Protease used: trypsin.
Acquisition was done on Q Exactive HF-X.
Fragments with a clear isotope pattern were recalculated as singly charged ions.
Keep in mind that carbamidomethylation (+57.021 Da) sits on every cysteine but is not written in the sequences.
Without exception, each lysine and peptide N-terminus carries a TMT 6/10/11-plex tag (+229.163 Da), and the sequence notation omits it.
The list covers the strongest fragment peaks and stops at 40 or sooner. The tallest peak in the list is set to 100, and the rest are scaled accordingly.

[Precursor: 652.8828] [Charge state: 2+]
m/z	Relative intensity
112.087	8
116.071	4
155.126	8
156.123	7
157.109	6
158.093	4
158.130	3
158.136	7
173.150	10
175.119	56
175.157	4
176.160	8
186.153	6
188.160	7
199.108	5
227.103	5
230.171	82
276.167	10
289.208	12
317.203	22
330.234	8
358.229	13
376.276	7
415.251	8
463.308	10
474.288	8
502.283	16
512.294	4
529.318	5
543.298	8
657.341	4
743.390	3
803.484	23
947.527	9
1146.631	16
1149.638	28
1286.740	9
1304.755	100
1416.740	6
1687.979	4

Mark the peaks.
m/z 376.276: y1
m/z 463.308: y2
m/z 803.484: y6
m/z 358.229: b1
m/z 415.251: b2
m/z 502.283: b3
m/z 743.390: b6
m/z 330.234: a1
m/z 474.288: a3
m/z 1304.755: parent
m/z 230.171: tag ion

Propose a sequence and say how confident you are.
QGSPGSVSK
Confidence: 99%
Alternative assignments: none close